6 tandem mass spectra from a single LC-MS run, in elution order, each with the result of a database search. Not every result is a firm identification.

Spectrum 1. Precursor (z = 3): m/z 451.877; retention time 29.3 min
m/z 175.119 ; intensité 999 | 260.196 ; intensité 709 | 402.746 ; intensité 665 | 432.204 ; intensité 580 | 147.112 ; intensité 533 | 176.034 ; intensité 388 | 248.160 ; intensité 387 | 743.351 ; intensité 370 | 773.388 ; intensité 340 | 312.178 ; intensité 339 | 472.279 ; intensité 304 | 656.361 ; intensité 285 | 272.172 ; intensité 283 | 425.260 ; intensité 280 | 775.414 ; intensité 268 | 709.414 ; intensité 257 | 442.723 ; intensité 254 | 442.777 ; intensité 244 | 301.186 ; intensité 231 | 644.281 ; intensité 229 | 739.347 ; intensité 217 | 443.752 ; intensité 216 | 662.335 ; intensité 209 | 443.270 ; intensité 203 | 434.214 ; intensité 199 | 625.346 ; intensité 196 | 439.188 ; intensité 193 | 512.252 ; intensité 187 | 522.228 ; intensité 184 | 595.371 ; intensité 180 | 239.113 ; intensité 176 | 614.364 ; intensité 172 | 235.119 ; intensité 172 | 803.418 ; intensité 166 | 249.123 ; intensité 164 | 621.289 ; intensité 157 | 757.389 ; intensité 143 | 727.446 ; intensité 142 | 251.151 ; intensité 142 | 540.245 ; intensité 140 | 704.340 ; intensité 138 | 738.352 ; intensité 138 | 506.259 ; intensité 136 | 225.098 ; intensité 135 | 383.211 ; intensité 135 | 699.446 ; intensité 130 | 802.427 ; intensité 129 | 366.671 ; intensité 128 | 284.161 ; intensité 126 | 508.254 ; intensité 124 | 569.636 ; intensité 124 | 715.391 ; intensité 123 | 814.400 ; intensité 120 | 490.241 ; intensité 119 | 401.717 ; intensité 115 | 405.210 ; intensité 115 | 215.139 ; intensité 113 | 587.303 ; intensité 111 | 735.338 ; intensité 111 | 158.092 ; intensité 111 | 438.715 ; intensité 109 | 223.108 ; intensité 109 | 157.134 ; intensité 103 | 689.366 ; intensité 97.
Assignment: HTAETADT(-18.01)LC(+57.02)PR [low]; else HTAETAD(-18.01)TLC(+57.02)PR [low]
Too few site-determining ions to place the modification firmly.
Explained peaks (top candidate):
y1: 175.12
y2: 272.17
y3: 432.20
y6: 743.35
y7: 814.40
b2: 239.11
b4: 439.19
b5: 540.25
y1-NH3: 158.09
b5-H2O: 522.23

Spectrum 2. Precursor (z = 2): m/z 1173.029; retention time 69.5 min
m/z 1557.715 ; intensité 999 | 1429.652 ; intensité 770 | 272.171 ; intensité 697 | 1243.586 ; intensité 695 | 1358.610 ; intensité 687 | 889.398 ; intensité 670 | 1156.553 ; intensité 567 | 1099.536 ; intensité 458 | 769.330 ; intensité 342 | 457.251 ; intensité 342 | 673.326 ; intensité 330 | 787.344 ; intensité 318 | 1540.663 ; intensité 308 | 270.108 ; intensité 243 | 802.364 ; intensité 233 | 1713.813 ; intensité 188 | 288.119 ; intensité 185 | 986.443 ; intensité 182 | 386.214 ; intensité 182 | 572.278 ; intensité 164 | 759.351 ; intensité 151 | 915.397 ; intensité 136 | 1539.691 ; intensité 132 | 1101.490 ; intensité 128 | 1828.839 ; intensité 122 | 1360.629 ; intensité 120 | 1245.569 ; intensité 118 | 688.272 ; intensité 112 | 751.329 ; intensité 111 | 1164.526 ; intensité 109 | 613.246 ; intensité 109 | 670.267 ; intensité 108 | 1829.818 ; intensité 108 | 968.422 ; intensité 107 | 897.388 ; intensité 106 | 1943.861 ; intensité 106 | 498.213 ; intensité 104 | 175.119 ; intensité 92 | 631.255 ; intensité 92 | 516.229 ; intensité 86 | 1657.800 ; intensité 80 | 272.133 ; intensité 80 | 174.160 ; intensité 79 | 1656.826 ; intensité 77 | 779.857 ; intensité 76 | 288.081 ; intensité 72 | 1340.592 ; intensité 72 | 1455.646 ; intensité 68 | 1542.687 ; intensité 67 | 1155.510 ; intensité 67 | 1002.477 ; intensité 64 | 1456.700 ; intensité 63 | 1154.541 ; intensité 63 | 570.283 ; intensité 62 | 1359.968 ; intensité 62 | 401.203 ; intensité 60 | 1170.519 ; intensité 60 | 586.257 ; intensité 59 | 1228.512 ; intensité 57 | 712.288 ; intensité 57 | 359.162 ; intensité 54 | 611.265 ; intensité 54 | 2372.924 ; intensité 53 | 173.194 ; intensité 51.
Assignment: GTELDDGVQADSGPISETDANPR via the M+1 peak [high]
Cleavages seen: 20 of 22 | Order not shown by the fragments: G1-E3
Explained peaks:
y1: 175.12
y2: 272.17
y3: 386.21
y4: 457.25
y5: 572.28
y6: 673.33
y7: 802.36
y8: 889.40
y9: 1002.48
y10: 1099.54
y11: 1156.55
y12: 1243.59
y13: 1358.61
y14: 1429.65
y15: 1557.72
y17: 1713.81
y18: 1828.84
y19: 1943.86
b3: 288.12
b4: 401.20
b5: 516.23
b6: 631.26
b7: 688.27
b8: 787.34
b9: 915.40
b10: 986.44
b15: 1455.65
b16: 1542.69
y13-H2O: 1340.59
y15-H2O: 1539.69
y15-NH3: 1540.66
b3-H2O: 270.11
b5-H2O: 498.21
b6-H2O: 613.25
b7-H2O: 670.27
b8-H2O: 769.33
b9-H2O: 897.39
b10-H2O: 968.42
b13-NH3: 1228.51
a8: 759.35
internal DDG: 288.08

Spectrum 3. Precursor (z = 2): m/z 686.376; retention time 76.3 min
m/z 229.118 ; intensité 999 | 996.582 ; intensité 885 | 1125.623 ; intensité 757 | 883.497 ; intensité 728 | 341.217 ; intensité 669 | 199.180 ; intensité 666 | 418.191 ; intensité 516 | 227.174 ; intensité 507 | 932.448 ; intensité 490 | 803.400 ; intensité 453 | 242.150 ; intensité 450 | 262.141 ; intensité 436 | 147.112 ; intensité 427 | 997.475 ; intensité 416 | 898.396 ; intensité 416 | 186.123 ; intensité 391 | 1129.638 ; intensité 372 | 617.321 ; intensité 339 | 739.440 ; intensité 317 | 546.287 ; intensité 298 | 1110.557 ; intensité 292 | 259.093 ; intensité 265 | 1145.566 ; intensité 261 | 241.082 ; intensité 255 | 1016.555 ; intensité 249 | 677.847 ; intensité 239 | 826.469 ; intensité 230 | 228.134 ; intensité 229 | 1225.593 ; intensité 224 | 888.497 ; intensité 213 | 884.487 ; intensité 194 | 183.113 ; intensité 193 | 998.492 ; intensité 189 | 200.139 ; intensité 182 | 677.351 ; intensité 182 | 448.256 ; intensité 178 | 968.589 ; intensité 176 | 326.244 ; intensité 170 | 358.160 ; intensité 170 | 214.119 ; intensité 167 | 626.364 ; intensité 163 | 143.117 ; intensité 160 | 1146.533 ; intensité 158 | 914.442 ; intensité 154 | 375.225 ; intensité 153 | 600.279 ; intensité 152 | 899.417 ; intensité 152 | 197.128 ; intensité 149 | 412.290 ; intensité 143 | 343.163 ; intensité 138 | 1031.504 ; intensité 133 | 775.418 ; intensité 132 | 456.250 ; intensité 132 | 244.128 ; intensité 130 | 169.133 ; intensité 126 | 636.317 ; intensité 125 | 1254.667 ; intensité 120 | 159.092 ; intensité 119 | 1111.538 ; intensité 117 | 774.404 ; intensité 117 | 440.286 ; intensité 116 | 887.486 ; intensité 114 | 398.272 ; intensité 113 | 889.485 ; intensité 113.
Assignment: KLGVNNISGIEEV [high]
Cleavages seen: 8 of 12 | Order not shown by the fragments: K1-V4
Explained peaks:
y5: 546.29
b4: 398.27
b6: 626.36
b7: 739.44
b8: 826.47
b9: 883.50
b10: 996.58
b11: 1125.62
b12: 1254.67
y2-H2O: 229.12
y3-H2O: 358.16
a10: 968.59

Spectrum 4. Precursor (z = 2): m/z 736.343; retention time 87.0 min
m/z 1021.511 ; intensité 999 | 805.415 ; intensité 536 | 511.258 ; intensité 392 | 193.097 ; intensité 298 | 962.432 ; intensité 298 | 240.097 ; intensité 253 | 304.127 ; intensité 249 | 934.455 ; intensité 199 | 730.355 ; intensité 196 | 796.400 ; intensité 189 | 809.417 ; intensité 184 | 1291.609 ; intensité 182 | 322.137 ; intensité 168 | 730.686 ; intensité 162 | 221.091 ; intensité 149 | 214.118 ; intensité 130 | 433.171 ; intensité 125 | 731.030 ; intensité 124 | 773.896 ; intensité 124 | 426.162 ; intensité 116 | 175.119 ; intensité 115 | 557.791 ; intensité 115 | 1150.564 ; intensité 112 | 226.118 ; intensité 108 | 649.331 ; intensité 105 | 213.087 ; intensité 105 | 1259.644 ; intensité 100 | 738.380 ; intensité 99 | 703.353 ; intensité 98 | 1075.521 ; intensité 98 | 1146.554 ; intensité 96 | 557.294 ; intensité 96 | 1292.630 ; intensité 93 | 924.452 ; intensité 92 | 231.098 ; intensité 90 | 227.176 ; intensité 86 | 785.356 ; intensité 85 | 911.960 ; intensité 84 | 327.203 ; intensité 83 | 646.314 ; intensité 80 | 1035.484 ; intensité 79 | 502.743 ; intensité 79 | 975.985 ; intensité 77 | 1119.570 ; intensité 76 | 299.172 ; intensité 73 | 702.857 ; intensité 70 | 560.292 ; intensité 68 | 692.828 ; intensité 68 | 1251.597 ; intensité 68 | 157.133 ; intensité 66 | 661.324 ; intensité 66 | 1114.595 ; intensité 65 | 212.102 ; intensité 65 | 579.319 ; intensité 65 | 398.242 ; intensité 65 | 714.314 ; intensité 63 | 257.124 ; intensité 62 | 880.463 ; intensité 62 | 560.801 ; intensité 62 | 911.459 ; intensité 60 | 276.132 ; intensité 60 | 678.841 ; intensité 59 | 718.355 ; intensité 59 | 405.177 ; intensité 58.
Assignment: GYTEPQFTELMR [high]
Cleavages seen: 7 of 11 | Order not shown by the fragments: G1-Y2, T8-M11
Explained peaks:
y1: 175.12
y5: 649.33
y6: 796.40
y7: 924.45
y8: 1021.51
y8++: 511.26
y9: 1150.56
y10: 1251.60
b2: 221.09
b3: 322.14
y8-NH3++: 502.74
b3-H2O: 304.13
b4-H2O: 433.17
a2: 193.10

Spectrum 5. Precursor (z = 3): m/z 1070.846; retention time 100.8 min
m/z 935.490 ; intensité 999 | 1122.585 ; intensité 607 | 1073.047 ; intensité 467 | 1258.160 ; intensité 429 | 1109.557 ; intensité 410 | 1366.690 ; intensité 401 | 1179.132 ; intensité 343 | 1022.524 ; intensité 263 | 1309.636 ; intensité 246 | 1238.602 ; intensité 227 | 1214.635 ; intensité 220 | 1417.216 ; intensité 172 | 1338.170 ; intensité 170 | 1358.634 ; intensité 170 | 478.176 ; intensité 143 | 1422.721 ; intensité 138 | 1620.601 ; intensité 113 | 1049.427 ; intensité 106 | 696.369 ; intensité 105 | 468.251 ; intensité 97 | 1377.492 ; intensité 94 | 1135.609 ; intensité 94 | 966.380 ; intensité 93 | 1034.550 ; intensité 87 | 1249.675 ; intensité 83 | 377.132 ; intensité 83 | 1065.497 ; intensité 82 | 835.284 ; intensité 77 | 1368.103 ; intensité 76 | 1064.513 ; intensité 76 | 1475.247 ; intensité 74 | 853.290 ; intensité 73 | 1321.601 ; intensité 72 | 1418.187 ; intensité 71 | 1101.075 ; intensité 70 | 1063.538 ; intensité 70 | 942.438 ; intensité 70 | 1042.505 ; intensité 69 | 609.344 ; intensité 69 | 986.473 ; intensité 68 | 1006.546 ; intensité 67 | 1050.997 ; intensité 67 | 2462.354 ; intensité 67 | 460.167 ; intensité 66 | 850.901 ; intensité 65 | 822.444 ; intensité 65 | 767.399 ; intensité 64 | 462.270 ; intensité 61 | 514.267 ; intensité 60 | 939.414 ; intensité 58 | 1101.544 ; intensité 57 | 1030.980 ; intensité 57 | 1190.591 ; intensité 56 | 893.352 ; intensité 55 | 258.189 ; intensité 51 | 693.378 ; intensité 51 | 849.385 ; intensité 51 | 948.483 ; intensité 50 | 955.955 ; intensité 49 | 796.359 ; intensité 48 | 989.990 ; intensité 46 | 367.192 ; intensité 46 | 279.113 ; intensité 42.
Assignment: SSSDTGC(+57.02)SALTPRPQLELAESSPAASFLSSR via the M+1 peak [high]
Cleavages seen: 17 of 30 | Order not shown by the fragments: S1-D4, T11-E17, P23-A24, L28-R31
Explained peaks:
y4: 462.27
y5: 609.34
y6: 696.37
y7: 767.40
y9: 935.49
y9++: 468.25
y10: 1022.52
y11: 1109.56
y12: 1238.60
y13: 1309.64
y14: 1422.72
y21++: 1122.59
y22++: 1179.13
y23++: 1214.64
y24++: 1258.16
y25++: 1338.17
y26++: 1366.69
y27++: 1417.22
b4: 377.13
b5: 478.18
b9: 853.29
b10: 966.38
b19++: 986.47
b20++: 1051.00
y20-NH3++: 1063.54
b5-H2O: 460.17
b9-H2O: 835.28
b11-H2O: 1049.43
b18-NH3++: 942.44
parent-H2O+++: 1064.51

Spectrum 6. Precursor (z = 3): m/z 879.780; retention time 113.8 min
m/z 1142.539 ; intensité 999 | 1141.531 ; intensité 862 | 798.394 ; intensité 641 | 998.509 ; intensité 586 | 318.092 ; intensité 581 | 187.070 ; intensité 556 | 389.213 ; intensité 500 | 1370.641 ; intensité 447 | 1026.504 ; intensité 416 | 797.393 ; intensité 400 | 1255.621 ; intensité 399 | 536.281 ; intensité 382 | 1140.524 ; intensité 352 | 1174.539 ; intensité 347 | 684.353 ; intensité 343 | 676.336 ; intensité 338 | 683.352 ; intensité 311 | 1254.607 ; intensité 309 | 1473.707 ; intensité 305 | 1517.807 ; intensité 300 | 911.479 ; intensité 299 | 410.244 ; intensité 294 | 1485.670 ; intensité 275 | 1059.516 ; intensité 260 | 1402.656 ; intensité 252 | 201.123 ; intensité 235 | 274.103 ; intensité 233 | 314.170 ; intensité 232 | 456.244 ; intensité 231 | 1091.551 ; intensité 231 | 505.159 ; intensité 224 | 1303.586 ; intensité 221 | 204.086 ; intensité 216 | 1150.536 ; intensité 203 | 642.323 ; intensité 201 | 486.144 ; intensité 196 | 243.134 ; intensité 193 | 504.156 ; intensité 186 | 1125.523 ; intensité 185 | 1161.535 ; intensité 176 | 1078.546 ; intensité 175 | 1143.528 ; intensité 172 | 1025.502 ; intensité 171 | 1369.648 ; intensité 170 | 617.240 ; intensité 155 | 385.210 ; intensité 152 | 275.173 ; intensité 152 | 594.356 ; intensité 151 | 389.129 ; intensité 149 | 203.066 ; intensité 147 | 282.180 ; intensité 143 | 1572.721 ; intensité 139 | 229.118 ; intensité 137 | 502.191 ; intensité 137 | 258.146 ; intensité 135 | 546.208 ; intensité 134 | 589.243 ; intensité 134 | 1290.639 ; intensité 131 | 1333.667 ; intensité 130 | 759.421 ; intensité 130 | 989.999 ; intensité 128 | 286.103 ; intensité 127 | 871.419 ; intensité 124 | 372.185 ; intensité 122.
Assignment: AALEAWPALQIAVEN(+0.98)GFGGVHTQEK [fairly high]
Cleavages seen: 8 of 24 | Order not shown by the fragments: A1-E4, P7-I11, G16-K25
Explained peaks:
y10: 1059.52
y11: 1174.54
y12: 1303.59
y13: 1402.66
y14: 1473.71
y19++: 998.51
y20++: 1091.55
b4: 385.21
b5: 456.24
b6: 642.32
y2-H2O: 258.15
y19-NH3++: 990.00

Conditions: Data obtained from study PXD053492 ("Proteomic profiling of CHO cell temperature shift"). Sample organism: Cricetulus griseus. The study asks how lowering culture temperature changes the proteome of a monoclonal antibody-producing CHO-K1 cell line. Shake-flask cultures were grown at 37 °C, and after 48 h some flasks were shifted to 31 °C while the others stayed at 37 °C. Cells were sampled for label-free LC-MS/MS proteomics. Experimental condition: strain: CHO-K1 (monoclonal antibody producing); material: cells; medium: SFM-II; treatment: temperature shift to 31 °C. Enzyme: trypsin. The fragmentation method was HCD, and the measurements were made on Orbitrap Eclipse.